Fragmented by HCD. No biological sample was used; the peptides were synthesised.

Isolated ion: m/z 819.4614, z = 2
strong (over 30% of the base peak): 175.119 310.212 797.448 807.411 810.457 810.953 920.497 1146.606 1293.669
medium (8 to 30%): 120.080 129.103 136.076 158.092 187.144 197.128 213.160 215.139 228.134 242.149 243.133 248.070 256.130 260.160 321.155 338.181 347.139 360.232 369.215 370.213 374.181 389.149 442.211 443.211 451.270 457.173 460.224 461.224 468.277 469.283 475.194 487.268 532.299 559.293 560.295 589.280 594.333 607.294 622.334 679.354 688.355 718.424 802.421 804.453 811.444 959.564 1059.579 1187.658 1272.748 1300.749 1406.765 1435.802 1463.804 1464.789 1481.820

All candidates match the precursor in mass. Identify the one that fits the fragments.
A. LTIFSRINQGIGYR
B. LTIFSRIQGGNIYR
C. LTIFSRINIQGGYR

B, peptide LTIFSRIQGGNIYR.

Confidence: 99%
Fragment ions: prec-17^2 810.953 | prec-18^2 810.457 | y1 175.119 | y11-17 1293.669 | y10-17 1146.606 | y7 807.411 | y8 920.497 | b3-18 310.212 | b2 215.139 | y6 679.354 | b13 1463.804 | b11 1187.658 | y2-17 321.155 | a12 1272.748 | a13 1435.802 | Imm-Y 136.076 | b6 718.424 | a2 187.144 | b12 1300.749 | b8 959.564 | y9-17 1059.579 | internal-IQ 242.149 | y12-17 1406.765 | b2-18 197.128 | internal-NI 228.134 | y2 338.181 | y3 451.270 | b11^2 594.333 | y1-17 158.092 | y5 622.334 | Imm-F 120.080